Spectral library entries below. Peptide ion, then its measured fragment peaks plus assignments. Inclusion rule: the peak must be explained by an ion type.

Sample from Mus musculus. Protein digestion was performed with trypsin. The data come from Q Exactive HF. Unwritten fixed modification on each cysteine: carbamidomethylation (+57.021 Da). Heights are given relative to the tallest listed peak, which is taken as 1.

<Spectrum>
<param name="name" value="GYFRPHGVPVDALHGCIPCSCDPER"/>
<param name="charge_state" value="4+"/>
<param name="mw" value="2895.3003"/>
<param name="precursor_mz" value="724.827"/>
<mzs>379.685 383.187 401.210 496.272 516.232 620.174 633.333 676.268 758.370 763.297 815.388 886.461 914.456 923.338 1020.382 1102.009 1225.595 1296.640 1350.518 1735.840 1763.840 1786.721 1848.922 1876.918 1885.778 1982.840 2133.993 2676.208 2896.292</mzs>
<intensities>0.037 0.036 0.286 0.045 0.036 0.045 0.096 0.143 0.075 0.261 0.505 0.470 0.782 0.118 0.641 0.040 0.038 0.095 0.068 0.224 0.239 0.143 0.230 0.285 0.120 1.000 0.048 0.170 0.553</intensities>
<ion>"b6++" "internal PVDA" "y3" "internal PVDAL" "y4" "internal PCSCD" "internal PVDALH" "y5" "b6" "y6" "b7" "a8" "b8" "y7" "y8" "b20-H2O++" "b11" "b12" "y11" "a16" "b16" "y15" "a17" "b17" "y16" "y17" "b19" "y23" "prec"</ion>
</Spectrum>
Reliability: 0.99

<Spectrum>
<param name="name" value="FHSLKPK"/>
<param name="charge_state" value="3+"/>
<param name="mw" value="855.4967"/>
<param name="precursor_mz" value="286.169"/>
<mzs>226.151 244.161 257.135 267.120 329.216 354.154 355.228 372.163 372.257 466.273 467.238 485.335 554.349 572.371 691.407</mzs>
<intensities>0.064 0.226 0.117 0.044 0.069 0.169 0.073 1.000 0.213 0.173 0.049 0.057 0.159 0.416 0.168</intensities>
<ion>"y2-H2O" "y2" "a2" "b2-H2O" "internal SLK" "b3-H2O" "y3-NH3" "b3" "y3" "internal HSLK" "b4-H2O" "y4" "y5-H2O" "y5" "y6-H2O"</ion>
</Spectrum>
Reliability: 0.99

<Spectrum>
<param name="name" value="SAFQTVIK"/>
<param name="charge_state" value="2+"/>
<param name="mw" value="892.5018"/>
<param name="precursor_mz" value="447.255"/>
<mzs>329.178 359.265 368.221 417.175 460.307 476.247 570.357 571.339 588.368 717.422 735.435 806.473</mzs>
<intensities>0.104 0.019 0.016 0.015 0.385 0.060 0.112 0.250 0.440 0.065 1.000 0.094</intensities>
<ion>"internal QTV" "y3" "y6++" "b4-NH3" "y4" "internal FQTV" "y5-H2O" "y5-NH3" "y5" "y6-H2O" "y6" "y7"</ion>
</Spectrum>
Reliability: 0.99

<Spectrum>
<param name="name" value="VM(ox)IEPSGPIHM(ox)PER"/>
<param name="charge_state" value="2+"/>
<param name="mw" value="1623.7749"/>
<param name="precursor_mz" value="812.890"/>
<mzs>247.111 360.194 401.210 489.232 673.313 685.305 730.342 895.441 952.465 1072.547 1077.537 1136.547 1265.587 1378.674 1624.770</mzs>
<intensities>0.011 0.025 0.046 0.077 0.021 0.028 0.010 0.030 0.030 0.045 0.029 0.263 0.070 0.067 1.000</intensities>
<ion>"b2" "b3" "y3" "b4" "b6" "y5" "b7" "y7" "y8" "y10-CH4SO" "b10" "y10" "y11" "y12" "prec"</ion>
</Spectrum>
Reliability: 0.99